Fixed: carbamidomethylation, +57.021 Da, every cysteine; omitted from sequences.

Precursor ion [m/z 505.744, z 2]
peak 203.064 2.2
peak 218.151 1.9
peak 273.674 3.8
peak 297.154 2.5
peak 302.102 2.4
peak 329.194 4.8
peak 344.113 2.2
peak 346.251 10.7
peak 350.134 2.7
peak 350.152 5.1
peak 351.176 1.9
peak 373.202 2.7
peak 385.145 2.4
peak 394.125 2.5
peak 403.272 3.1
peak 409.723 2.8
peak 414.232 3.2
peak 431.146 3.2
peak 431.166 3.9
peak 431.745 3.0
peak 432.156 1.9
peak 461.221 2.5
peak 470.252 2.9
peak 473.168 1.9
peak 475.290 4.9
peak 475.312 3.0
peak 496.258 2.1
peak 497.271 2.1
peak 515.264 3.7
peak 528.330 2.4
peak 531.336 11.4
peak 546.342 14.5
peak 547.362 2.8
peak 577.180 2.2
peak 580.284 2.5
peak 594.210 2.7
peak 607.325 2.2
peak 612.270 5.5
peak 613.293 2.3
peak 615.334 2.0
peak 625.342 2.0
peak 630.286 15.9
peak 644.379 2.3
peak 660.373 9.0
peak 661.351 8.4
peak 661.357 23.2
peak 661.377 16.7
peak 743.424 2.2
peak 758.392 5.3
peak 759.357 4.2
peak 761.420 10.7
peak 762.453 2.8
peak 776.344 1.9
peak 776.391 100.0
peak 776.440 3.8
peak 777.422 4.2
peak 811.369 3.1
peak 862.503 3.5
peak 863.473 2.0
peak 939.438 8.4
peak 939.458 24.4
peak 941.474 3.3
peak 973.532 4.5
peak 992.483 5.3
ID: AYDDAEKAK
Probability correct: 0.99
Close rivals: nothing close
Mods: none
Molecular formula: C43H67N11O17
Calculated monoisotopic mass: 1009.4716 Da
Share of listed intensity explained: 37%
Backbone bonds with an ion: 6 of 8
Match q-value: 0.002
Specificity: one end was not made by the enzyme
Peak labels: 218.151 y2; 302.102 int. DDA; 346.251 y3; 350.134 b3; 394.125 int. YDD; 431.146 int. DDAE; 461.221 y8-H2O^2; 475.290 y4; 661.351 y6; 759.357 y7-NH3; 776.391 y7; 939.438 y8

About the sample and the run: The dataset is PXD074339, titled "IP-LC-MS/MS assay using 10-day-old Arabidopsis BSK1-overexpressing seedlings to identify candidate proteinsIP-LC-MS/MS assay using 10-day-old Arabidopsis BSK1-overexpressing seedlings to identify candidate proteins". Sample origin: Arabidopsis thaliana. Recorded for this sample: material: seedlings; time: 10 days; extract: anti-GFP immunoprecipitation. Digestion of the proteins employed trypsin. Spectra were recorded on timsTOF Pro using CID fragmentation.